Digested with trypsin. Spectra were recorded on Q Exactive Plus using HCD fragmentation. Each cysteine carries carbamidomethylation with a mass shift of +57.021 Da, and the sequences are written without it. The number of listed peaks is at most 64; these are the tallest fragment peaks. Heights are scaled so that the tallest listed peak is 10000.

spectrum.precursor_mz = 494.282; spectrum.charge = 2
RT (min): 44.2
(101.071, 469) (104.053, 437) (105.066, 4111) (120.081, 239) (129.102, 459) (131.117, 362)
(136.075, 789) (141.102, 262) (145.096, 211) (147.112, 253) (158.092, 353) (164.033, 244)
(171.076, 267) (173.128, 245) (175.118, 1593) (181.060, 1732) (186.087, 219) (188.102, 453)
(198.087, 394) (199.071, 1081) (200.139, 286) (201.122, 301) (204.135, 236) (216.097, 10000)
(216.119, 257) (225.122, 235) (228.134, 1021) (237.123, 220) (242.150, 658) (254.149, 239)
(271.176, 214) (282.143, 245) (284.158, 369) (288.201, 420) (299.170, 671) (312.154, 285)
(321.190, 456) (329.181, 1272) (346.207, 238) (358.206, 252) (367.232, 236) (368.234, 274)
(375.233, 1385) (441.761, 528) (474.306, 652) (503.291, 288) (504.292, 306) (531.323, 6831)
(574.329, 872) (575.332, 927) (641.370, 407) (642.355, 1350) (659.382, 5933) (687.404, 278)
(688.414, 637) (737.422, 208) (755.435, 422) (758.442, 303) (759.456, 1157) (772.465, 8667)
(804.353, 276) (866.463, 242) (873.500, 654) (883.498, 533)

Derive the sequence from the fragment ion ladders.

The precursor's neutral mass is 986.549 Da, given m/z 494.282 and charge 2+.

y ions read from the C-terminal end; the starting point is water plus a proton (19.018):
y1 175.118: +156.100 = R
y2 288.201: +113.083 = L/I
y3 375.233: +87.032 = S
y4 474.306: +99.073 = V
y5 531.323: +57.017 = G
y6 659.382: +128.059 = Q
y7 772.465: +113.083 = L/I
Step from the final y ion to the whole peptide (MH+): 215.09 = tentatively N + T, or Q + S, order unknown

For the b series, read from the N-terminus and start from a proton (1.007):
b2 216.097: +215.090 = tentatively N + T, or Q + S, order unknown
b3 329.181: +113.084 = L/I

Result: (215.090 Da)LQGVSLR, incomplete where a mass is shown. I and L are not distinguished.

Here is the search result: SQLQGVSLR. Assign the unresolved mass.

215.090 = SQ (calculated 215.091)
The peptide's calculated mass is 986.551 Da.

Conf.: confident
Ion assignments:
* 101.071 = immonium Q
* 158.092 = y1-NH3+
* 173.128 = internal-SL-CO
* 175.118 = y1+
* 186.087 = internal-QG
* 188.102 = a2+
* 198.087 = b2-H2O+
* 199.071 = b2-NH3+
* 201.122 = internal-SL
* 216.097 = b2+
* 242.150 = internal-QL
* 271.176 = y2-NH3+
* 288.201 = y2+
* 299.170 = internal-LQG
* 312.154 = b3-NH3+
* 321.190 = y6-H2O++
* 329.181 = b3+
* 358.206 = y3-NH3+
* 375.233 = y3+
* 441.761 = y8-H2O++
* 474.306 = y4+
* 531.323 = y5+
* 641.370 = y6-H2O+
* 642.355 = y6-NH3+
* 659.382 = y6+
* 755.435 = y7-NH3+
* 772.465 = y7+
* 883.498 = y8-NH3+